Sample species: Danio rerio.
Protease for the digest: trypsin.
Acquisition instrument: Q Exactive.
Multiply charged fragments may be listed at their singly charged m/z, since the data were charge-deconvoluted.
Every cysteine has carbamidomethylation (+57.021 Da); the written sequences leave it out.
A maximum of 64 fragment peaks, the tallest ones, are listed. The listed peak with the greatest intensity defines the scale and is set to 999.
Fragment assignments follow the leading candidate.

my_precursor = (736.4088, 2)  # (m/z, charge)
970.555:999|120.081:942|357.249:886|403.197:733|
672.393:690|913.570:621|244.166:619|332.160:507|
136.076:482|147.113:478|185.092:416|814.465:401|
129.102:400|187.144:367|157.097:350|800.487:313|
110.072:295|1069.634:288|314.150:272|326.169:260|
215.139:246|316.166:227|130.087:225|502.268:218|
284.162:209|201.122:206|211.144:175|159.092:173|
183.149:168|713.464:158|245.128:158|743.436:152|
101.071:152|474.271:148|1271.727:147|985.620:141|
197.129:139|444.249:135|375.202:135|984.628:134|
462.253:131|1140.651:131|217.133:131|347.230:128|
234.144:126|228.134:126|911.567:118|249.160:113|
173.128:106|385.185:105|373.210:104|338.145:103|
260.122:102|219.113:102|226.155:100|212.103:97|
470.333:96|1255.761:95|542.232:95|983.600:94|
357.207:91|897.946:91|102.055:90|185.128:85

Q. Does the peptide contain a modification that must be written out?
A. No, none to report.

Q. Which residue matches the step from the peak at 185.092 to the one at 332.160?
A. Delta = 147.068; match: phenylalanine (F) (residue mass 147.068).

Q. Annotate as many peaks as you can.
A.
147.113 → y1
234.144 → y2
347.230 → y3
462.253 → y4
672.393 → y6
743.436 → y7
814.465 → y8
970.555 → y10
1069.634 → y11
1140.651 → y12
185.092 → b2
332.160 → b3
403.197 → b4
502.268 → b5
129.102 → y1-H2O
130.087 → y1-NH3
444.249 → y4-H2O
314.150 → b3-H2O
385.185 → b4-H2O
157.097 → a2
375.202 → a4
474.271 → a5
173.128 → int. LS-CO
183.149 → int. PL-CO
201.122 → int. LS
211.144 → int. PL
217.133 → int. PF-CO
219.113 → int. FA
228.134 → int. AVG
245.128 → int. PF
316.166 → int. PFA
326.169 → int. PLD
120.081 → imm. F

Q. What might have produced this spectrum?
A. SPFAVGVAAPLDLSK (near certain)

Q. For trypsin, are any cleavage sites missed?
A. None present.

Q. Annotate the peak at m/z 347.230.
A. m/z 347.230 is due to y3, that is, the last 3 residues (LSK), charge 1+.